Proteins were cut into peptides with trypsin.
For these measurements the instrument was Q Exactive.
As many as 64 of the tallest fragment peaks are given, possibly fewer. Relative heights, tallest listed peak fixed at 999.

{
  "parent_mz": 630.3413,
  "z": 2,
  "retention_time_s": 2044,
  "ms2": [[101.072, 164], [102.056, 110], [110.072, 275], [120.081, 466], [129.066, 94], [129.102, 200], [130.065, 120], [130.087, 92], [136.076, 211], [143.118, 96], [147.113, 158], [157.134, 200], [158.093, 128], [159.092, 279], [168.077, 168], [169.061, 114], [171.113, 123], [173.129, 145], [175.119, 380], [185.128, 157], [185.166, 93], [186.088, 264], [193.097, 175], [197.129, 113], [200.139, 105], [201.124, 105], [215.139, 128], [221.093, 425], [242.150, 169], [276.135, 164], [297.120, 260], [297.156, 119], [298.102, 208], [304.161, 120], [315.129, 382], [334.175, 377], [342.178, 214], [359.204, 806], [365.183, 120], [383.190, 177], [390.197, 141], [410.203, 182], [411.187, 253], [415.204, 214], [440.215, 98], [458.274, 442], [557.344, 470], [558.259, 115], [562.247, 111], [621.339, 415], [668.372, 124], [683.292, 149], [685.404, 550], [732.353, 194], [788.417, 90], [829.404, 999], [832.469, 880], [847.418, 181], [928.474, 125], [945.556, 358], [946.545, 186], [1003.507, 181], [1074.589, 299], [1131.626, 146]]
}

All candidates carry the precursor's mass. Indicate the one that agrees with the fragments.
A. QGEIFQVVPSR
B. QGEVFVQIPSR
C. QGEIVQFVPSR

Final answer: A, QGEIFQVVPSR. Tally of matched b and y ions: 11 for A, 7 for B and 9 for C.

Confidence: 99%
Matched peaks:
101.072 → a1
102.056 → imm E
120.081 → imm F
158.093 → a2
168.077 → b2-H2O
169.061 → b2-NH3
175.119 → y1
186.088 → b2
197.129 → internal VP
276.135 → internal FQ
297.120 → b3-H2O
298.102 → b3-NH3
315.129 → b3
342.178 → y3-NH3
359.204 → y3
410.203 → b4-H2O
411.187 → b4-NH3
458.274 → y4
557.344 → y5
558.259 → b5-NH3
621.339 → p-H2O++
668.372 → y6-NH3
685.404 → y6
832.469 → y7
945.556 → y8
1074.589 → y9
1131.626 → y10
Further peaks fit a co-eluting peptide: GYIVPGLGDAGDK [z=2] - y1 147.113, b2 221.093, b3 334.175, y4 390.197, y6 562.247, y8 732.353, y9 829.404, y10 928.474